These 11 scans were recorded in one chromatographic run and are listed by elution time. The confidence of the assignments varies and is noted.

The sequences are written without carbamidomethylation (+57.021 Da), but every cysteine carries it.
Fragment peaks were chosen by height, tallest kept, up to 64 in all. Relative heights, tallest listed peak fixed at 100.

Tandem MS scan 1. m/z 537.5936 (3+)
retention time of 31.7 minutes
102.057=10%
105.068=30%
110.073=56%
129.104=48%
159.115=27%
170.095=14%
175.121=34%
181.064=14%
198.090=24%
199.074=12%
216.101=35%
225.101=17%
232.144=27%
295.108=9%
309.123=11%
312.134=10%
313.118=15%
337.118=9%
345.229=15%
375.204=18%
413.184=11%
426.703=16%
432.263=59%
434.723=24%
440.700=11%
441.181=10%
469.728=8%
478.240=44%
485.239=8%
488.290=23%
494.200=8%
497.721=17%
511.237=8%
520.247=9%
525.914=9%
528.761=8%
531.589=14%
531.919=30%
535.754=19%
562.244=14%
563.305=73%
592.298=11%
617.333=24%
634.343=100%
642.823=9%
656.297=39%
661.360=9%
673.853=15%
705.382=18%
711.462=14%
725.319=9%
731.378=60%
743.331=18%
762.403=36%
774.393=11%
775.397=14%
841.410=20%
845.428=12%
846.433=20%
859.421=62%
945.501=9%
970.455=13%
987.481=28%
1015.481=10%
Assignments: y1 175.121; y3 375.204; y4 488.290; y5 617.333; y6 731.378; y7 2+ 434.723; y8 2+ 478.240; y9 2+ 535.754; y10 2+ 592.298; y11 2+ 642.823; b2 216.101; b6 656.297; b7 743.331; b8 2+ 440.700; b9 2+ 497.721; b10 2+ 562.244; y8-NH3 2+ 469.728; b2-H2O 198.090; b2-NH3 199.074; b3-H2O 309.123; b7-H2O 725.319; parent-H2O 3+ 531.589; parent-NH3 3+ 531.919; imm. E 102.057; imm. H 110.073
Best hit: QSE[Dehydrated]TLDSHNELAER (0.80); else QS[Dehydrated]ETLDSHNELAER (0.10)
Too few site-determining ions to place the modification firmly.

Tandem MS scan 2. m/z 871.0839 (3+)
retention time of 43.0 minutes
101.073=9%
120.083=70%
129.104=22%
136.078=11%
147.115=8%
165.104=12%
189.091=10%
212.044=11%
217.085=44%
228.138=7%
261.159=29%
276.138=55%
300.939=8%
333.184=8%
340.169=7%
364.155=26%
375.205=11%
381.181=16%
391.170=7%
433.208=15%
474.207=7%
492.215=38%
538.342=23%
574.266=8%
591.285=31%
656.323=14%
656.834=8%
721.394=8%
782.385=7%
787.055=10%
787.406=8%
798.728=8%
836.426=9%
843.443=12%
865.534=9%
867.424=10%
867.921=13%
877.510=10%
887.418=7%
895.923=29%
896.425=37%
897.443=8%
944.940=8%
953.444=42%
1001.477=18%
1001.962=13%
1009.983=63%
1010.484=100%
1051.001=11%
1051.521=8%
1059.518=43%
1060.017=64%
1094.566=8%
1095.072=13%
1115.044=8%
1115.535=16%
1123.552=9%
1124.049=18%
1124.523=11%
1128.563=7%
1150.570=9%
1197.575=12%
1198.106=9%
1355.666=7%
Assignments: y1 147.115; y2 261.159; y3 375.205; y5 591.285; y20 2+ 1124.049; y21 2+ 1197.575; y21 3+ 798.728; b2 217.085; b3 364.155; b18 2+ 1010.484; y1-H2O 129.104; y20-H2O 2+ 1115.044; y20-NH3 2+ 1115.535; b18-H2O 2+ 1001.477; b18-NH3 2+ 1001.962; a2 189.091; imm. F 120.083; imm. Y 136.078
Best hit: SEFSYVAENGTIFETTRSSENNK isolated at M+1 (0.65)

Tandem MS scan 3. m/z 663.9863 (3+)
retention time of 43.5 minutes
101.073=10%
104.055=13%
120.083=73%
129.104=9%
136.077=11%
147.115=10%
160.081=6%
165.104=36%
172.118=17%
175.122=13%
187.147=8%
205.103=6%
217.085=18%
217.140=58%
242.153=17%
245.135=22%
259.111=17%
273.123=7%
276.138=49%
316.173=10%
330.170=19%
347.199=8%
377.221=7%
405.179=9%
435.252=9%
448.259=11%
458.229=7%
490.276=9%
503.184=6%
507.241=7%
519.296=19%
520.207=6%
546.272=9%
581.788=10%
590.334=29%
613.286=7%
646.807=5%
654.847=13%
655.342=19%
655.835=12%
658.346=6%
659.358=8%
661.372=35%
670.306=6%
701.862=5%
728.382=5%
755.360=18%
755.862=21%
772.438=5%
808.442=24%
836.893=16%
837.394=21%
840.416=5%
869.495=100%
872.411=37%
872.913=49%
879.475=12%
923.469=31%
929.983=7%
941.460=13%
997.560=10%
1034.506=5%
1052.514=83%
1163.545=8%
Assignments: y1 175.122; y8 2+ 507.241; y10 2+ 613.286; y11 2+ 670.306; y13 2+ 755.360; y14 2+ 836.893; y15 2+ 872.411; b2 245.135; b3 316.173; y2-NH3 273.123; a2 217.140; imm. M 104.055; imm. Y 136.077; y13 2+ 13C 755.862; y14 2+ 13C 837.394; y15 2+ 13C 872.913
Best hit: MIAYGLNPDTTYSDRDR isolated at M+2 (0.90)

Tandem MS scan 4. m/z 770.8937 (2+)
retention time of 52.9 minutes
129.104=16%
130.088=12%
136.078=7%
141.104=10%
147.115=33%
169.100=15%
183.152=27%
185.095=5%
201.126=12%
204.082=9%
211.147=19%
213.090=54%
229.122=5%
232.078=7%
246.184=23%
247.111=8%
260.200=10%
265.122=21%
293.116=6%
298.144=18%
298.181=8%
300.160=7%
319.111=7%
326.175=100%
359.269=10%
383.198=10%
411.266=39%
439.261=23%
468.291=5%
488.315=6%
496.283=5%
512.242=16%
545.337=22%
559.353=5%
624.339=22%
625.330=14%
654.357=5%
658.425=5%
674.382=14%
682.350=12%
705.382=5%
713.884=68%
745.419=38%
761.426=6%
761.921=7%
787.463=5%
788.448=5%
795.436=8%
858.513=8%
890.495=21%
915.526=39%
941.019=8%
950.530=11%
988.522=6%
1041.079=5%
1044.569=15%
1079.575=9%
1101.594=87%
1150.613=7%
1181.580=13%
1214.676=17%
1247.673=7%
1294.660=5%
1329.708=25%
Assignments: y1 147.115; y2 260.200; y4 488.315; y5 559.353; y6 658.425; y7 787.463; y8 950.530; y9 1079.575; y10 1150.613; y11 1247.673; y11 2+ 624.339; b2 293.116; y1-H2O 129.104; y1-NH3 130.088; a2 265.122; imm. Y 136.078
Best hit: EYPAEYEVALDIK isolated at M+1 (0.99)

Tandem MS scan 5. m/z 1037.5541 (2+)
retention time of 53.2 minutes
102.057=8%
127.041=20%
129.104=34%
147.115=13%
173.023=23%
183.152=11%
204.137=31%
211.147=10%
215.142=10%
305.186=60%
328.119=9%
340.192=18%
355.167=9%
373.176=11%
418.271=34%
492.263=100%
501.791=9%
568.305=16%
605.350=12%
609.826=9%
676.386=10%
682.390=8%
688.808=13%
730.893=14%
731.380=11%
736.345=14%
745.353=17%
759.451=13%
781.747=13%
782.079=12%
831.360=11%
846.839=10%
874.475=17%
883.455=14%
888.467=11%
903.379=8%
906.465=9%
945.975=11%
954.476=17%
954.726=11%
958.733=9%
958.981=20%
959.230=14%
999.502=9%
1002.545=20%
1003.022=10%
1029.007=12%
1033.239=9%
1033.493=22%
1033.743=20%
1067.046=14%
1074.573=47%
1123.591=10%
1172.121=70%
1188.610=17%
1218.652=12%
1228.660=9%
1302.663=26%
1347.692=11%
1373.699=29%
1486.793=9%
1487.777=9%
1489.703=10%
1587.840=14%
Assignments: y4 492.263; y5 605.350; y6 676.386; y8 906.465; y10 1074.573; y11 1188.610; y12 1302.663; y13 1373.699; y14 1486.793; y15 1587.840; b4 373.176; y8-H2O 888.467; b4-H2O 355.167; b7-H2O 682.390; a2 129.104; imm. E 102.057
Best hit: VGDTITLANNPATEALPGYR isolated at M+1 (0.99)

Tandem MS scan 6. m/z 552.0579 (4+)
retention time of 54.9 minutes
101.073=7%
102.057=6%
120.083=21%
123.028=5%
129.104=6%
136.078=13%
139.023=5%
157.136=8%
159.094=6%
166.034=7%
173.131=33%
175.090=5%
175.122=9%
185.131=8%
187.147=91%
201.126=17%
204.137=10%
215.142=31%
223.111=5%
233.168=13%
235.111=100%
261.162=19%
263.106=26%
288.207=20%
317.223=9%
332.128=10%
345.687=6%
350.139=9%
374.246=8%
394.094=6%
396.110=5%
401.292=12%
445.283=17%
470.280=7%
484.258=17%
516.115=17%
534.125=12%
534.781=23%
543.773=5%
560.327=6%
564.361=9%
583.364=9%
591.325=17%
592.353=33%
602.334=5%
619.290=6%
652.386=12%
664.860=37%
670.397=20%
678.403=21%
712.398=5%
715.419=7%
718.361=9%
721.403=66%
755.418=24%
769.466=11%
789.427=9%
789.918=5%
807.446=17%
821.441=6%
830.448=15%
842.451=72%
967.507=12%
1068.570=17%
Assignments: none made
Best hit: unassigned

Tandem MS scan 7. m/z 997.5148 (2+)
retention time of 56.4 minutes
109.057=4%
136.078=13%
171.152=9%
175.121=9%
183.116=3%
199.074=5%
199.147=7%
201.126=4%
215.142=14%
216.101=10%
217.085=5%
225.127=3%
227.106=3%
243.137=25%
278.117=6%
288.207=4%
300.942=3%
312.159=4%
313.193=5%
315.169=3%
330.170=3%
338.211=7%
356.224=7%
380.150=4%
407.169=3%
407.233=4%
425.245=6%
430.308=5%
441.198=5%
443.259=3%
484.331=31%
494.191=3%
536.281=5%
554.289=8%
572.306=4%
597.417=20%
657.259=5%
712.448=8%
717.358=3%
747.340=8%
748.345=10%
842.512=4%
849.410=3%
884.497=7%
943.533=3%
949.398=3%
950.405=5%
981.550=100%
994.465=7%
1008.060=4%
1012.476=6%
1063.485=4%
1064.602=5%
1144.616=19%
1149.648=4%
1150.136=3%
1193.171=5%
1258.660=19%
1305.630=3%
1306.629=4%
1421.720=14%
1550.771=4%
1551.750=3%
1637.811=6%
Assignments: y1 175.121; y2 288.207; y4 484.331; y5 597.417; y6 712.448; y8 884.497; y9 981.550; y10 1144.616; y11 1258.660; y12 1421.720; y13 1550.771; y14 1637.811; b2 243.137; b3 356.224; b4 443.259; b5 572.306; b7 849.410; b8 1012.476; b2-H2O 225.127; b3-H2O 338.211; b4-H2O 425.245; b5-H2O 554.289; b6-H2O 717.358; b8-H2O 994.465; a2 215.142; internal LS-H2O 183.116; internal SE-H2O 199.074; internal LS 201.126; internal SE 217.085; internal YN 278.117; internal LSE-H2O 312.159; internal LSE 330.170; internal SEY 380.150; imm. Y 136.078
Best hit: ELLSEYNYPGDDIPVIR isolated at M+1 (0.99)

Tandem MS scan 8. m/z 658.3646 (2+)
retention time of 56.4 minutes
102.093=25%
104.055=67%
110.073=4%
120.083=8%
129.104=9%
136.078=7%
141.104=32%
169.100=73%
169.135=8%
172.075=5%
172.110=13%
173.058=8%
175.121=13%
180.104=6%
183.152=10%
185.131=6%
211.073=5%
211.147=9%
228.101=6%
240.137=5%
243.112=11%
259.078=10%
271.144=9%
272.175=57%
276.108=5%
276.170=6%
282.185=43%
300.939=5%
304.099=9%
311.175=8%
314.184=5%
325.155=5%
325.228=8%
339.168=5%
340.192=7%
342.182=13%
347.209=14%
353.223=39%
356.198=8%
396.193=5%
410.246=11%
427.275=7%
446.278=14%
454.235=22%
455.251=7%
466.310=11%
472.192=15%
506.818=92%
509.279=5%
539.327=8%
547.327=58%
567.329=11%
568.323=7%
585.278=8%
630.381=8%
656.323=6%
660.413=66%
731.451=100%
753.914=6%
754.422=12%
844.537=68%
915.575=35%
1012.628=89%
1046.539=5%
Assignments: y1 175.121; y2 276.170; y3 347.209; y4 446.278; y5 547.327; y6 660.413; y7 731.451; y8 844.537; y9 915.575; y10 1012.628; y10 2+ 506.818; b2 173.058; b3 304.099; b5 472.192; b6 585.278; b7 656.323; a3 276.108; internal PA-CO 141.104; internal PA 169.100; internal AL 185.131; internal PAL 282.185; internal PALA 353.223; internal PALAI 466.310; imm. M 104.055
Best hit: N[Deamidated]GMPALAITVATR (0.98)

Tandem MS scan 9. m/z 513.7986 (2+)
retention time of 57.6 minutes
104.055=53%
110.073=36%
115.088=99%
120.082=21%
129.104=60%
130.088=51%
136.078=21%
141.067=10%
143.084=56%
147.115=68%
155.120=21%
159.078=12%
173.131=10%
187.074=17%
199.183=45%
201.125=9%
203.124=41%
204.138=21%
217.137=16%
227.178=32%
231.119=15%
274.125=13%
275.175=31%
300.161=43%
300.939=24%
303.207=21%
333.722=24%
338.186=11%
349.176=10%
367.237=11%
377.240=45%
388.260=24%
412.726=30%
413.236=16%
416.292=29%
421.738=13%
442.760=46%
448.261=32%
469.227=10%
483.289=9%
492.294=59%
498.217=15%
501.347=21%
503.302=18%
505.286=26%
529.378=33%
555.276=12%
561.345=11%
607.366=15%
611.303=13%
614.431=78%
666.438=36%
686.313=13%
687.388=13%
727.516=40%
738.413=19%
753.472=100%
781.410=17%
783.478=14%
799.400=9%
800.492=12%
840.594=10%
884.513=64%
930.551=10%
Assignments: y1 147.115; y3 303.207; y4 416.292; y5 529.378; y6 666.438; y6 2+ 333.722; y7 753.472; y7 2+ 377.240; y8 884.513; y8 2+ 442.760; b1 143.084; b2 274.125; b4 498.217; b5 611.303; b7 781.410; y1-H2O 129.104; y1-NH3 130.088; a1 115.088; parent-NH3 2+ 505.286; internal LL-CO 199.183; internal LL 227.178; internal SHL 338.186; internal MSHL 469.227; imm. M 104.055; imm. H 110.073
Best hit: [Carbamyl]-VMSHLLGVK (0.85)

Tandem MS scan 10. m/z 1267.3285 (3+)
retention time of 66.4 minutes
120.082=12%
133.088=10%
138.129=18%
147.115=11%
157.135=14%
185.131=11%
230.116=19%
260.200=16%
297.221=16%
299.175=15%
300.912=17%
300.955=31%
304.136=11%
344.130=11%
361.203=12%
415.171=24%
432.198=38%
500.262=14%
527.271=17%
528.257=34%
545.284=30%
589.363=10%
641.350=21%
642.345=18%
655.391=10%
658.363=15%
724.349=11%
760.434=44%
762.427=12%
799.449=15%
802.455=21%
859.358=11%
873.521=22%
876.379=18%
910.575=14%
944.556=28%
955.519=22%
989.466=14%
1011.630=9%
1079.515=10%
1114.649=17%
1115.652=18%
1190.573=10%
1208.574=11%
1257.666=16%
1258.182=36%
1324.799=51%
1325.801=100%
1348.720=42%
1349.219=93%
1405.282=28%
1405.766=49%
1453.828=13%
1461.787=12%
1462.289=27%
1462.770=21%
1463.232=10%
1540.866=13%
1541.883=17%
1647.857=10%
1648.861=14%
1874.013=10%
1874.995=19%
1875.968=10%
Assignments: y6 655.391; y8 799.449; y25 2+ 1348.720; y26 2+ 1405.282; y27 2+ 1461.787; b2 185.131; b8 876.379; b9 989.466; b8-NH3 859.358; a2 157.135; imm. F 120.082; y25 2+ 13C 1349.219; y27 2+ 13C 1462.289
Best hit: AIFDDENAILPLSVYLDGAYGEKDIYIGSPAVVNR isolated at M+2 (0.60)

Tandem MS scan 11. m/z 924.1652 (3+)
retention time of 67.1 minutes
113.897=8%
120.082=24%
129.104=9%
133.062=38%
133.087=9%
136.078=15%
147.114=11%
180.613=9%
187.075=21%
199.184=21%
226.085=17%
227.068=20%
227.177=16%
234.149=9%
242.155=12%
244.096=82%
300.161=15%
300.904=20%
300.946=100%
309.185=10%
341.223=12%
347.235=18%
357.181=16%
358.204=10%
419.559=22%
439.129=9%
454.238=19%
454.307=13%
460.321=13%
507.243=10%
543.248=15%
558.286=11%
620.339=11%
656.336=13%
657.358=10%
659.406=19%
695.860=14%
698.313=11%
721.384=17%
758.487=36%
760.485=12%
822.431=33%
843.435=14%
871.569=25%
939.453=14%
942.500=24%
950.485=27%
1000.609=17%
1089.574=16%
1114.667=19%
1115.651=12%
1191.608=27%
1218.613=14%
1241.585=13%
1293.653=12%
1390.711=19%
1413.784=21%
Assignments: none made
Best hit: unidentified

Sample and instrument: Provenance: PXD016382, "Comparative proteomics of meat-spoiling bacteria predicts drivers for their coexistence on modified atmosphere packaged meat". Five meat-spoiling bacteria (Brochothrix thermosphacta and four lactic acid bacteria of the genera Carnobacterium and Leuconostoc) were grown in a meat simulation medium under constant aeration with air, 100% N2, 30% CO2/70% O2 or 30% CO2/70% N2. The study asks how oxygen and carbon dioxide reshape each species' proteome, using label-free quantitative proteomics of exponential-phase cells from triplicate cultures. Sample conditions: material: bacterial cells; medium: meat simulation medium; time: exponential growth phase. Protease: trypsin. Acquisition: HCD on Q Exactive HF-X.